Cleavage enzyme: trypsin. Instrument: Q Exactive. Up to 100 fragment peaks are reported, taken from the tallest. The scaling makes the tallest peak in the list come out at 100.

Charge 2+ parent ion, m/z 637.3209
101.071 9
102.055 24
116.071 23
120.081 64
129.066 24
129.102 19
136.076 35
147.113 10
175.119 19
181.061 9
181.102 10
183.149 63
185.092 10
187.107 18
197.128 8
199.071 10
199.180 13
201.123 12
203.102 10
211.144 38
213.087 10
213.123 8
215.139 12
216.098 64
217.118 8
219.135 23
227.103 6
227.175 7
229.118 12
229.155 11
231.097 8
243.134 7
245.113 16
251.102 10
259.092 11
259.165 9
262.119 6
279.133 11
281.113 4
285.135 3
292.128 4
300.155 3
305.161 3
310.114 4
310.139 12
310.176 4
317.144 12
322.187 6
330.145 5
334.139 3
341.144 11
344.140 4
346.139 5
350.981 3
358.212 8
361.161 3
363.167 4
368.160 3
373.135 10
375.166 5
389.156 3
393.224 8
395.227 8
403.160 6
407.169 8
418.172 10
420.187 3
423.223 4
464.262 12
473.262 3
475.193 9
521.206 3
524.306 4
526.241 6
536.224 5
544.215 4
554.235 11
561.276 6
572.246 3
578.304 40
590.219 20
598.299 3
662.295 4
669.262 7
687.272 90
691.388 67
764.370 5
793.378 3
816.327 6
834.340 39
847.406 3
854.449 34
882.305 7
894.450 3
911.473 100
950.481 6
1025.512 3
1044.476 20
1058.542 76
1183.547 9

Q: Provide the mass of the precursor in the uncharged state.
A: 1272.627 Da. Working: subtract the proton mass 1.00728 from the m/z, then multiply by 2.

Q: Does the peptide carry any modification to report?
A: No modification to report.

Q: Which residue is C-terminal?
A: Arginine, symbol R.

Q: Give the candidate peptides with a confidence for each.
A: TNFGYINAAFR (99%)

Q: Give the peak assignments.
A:
- y1, 175.12
- y2, 322.19
- y3, 393.22
- y4, 464.26
- y5, 578.30
- y6, 691.39
- y7, 854.45
- y8, 911.47
- y9, 1058.54
- b2, 216.10
- b3, 363.17
- b4, 420.19
- y2-NH3, 305.16
- y5-NH3, 561.28
- y8-NH3, 894.45
- b2-NH3, 199.07
- b3-NH3, 346.14
- b4-NH3, 403.16
- FGY internal, 368.16
- imm F, 120.08
- imm Y, 136.08

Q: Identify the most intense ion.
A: The peak at m/z 911.473 is assigned to y8, which represents the last 8 residues (GYINAAFR), charge 1+.

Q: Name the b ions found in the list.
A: b2, b3 and b4.

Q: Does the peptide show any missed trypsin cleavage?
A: The peptide contains none.

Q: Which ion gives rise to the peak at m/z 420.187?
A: Peak at m/z 420.187, assigned b4: the first 4 residues (TNFG), charge 1+.